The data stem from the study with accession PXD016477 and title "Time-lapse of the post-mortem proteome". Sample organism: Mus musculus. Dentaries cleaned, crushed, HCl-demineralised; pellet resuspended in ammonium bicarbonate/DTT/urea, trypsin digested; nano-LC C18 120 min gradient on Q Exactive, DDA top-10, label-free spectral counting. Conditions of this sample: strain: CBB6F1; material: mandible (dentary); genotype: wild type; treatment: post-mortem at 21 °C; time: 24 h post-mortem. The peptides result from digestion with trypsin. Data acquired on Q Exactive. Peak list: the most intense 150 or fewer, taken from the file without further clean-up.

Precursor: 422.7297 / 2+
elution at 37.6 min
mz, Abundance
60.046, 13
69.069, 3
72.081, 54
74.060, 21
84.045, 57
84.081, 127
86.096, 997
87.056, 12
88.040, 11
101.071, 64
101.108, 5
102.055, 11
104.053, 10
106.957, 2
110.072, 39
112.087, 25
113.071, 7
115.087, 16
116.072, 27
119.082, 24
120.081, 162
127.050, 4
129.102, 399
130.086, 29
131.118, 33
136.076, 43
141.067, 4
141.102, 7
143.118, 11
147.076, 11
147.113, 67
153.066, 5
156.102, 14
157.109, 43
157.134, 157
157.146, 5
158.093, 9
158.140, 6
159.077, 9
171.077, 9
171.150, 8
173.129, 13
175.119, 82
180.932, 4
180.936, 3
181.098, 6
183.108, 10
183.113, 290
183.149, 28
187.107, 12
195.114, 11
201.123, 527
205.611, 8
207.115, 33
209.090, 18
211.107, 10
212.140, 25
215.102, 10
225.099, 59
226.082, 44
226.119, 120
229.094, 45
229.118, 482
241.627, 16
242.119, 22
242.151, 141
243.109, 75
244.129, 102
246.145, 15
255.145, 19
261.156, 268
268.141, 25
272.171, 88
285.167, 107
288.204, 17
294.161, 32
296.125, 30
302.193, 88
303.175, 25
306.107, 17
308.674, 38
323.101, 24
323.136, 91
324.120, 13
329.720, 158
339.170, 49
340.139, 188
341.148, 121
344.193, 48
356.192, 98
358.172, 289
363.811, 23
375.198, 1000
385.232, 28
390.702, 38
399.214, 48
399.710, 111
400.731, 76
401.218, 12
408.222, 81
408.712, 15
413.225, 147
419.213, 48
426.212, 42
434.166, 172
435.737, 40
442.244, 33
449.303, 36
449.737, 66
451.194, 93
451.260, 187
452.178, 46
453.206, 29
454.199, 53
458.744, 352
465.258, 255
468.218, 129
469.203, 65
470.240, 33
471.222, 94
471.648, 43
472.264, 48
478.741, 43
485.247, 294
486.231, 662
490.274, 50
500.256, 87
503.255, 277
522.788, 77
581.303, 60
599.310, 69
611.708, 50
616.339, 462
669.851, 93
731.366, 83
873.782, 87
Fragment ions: 375.20 y(3), 86.10 imm(L/I), 486.23 y(4)-NH3, 201.12 a(2), 229.12 b(2), 616.34 y(5), 129.10 y(1)-H2O, 485.25 y(4)-H2O, 358.17 y(3)-NH3, 503.26 y(4), 261.16 y(2), 242.15 int. LQ, 84.08 imm(K-NH3), 244.13 y(2)-NH3, 356.19 int. LQN, 471.22 int. DLQN, 731.37 y(6), 243.11 int. QN, 599.31 y(5)-NH3, 147.11 y(1), 101.07 imm(Q), 84.05 imm(Q-NH3), 229.09 int. NN, 308.67 y(5)(2+), 130.09 y(1)-NH3, 87.06 imm(N), 88.04 imm(D), 211.11 b(2)-H2O, 101.11 imm(K)
Top hit: LDLQNNK
Certainty: near certain
Formula: C35H61N11O13
Error: -0.2 ppm
Bonds covered: 6 of 6
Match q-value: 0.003
Species: Mus musculus
Neutral mass: 843.445 Da
Residues the ladder does not order: none